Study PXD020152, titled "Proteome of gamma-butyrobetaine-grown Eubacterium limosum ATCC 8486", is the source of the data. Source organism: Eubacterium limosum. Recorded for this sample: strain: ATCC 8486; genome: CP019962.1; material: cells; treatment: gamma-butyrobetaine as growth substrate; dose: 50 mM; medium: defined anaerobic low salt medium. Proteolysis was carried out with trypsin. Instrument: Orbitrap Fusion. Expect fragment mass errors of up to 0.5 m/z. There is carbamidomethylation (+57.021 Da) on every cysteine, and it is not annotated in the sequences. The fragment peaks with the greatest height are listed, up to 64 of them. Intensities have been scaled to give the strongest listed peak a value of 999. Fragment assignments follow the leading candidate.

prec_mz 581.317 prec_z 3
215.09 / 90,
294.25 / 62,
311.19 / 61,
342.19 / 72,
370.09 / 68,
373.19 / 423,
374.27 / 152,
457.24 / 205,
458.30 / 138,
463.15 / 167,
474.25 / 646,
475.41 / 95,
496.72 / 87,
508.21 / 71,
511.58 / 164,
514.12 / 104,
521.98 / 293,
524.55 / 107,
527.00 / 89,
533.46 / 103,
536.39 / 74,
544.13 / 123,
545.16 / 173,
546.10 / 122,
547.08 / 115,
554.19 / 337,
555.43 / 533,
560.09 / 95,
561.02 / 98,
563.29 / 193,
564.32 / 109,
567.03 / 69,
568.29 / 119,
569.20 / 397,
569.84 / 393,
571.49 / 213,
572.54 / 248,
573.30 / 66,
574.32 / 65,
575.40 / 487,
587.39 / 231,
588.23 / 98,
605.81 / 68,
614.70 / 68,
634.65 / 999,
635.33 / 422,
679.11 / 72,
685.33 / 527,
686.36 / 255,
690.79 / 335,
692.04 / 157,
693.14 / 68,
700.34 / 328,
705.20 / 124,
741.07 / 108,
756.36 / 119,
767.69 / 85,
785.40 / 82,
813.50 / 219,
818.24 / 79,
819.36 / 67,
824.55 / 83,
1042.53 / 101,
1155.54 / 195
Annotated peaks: 373.19 y3 | 474.25 y4 | 587.39 y5 | 294.25 y5 2+ | 700.34 y6 | 614.70 y12 2+ | 215.09 b2 | 457.24 b4 | 514.12 b5 | 785.40 b8 | 1042.53 b11 | 521.98 b11 2+ | 1155.54 b12 | 634.65 b13 2+ | 685.33 b14 2+ | 605.81 y12-H2O 2+ | 569.20 b12-H2O 2+ | 575.40 parent-H2O 3+ | 374.27 y3 iso1 | 475.41 y4 iso1 | 588.23 y5 iso1
Proposed peptide: VDELGGTLGEALLTPTR (99%)
Modifications: none
Elemental formula: C75H128N20O27
Calculated monoisotopic mass: 1740.9258 Da
Share of listed intensity explained: 47%
Cleavages seen: 8 of 16
From protein: Phosphoribosylformylglycinamidine cyclo-ligase (purM, A0AAC9QVI8)
Residues: 211-227
Precursor neutral mass: 1740.929 Da